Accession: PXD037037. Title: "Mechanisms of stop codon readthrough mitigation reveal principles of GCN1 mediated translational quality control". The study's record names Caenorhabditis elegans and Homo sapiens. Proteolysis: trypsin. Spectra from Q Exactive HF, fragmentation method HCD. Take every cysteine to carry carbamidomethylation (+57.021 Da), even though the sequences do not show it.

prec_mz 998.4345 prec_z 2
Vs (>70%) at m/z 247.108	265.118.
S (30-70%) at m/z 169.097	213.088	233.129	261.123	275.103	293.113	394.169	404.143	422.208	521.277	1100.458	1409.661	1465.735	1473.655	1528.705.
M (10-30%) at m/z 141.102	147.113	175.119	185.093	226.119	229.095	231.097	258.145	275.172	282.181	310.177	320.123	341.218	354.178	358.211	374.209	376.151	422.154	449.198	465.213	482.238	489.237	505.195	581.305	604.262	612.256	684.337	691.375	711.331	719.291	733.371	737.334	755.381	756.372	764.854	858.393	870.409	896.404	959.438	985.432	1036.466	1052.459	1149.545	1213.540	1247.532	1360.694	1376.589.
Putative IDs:
1. EYETPYLDDDAYVM[Oxidation]QK (0.99)
Mods: oxidation on M14 | Calculated monoisotopic mass: 1994.8455 Da | Mass error: +4.5 ppm | Backbone bonds with an ion: 13 of 15 | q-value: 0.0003 | Measured neutral mass: 1994.854 Da | Order not shown by the fragments: E1-Y2, P5-Y6
Fragment assignments: y1 (147.113); y2 (275.172); y3 (422.208); y4 (521.277); y5 (684.337); y6 (755.381); y7 (870.409); y8 (985.432); y9 (1100.458); y10 (1213.540); y12 (1473.655); y12(2+) (737.334); b2 (293.113); b3 (422.154); b7 (896.404); y2-NH3 (258.145); y3-CH4SO (358.211); y6-CH4SO (691.375); y9-CH4SO (1036.466); y10-CH4SO (1149.545); y12-CH4SO (1409.661); b2-H2O (275.103); b3-H2O (404.143); b4-H2O (505.195); a2 (265.118); int. PYL (374.209); int. PYLD (489.237); int. PYLDD (604.262); int. PYLDDD (719.291)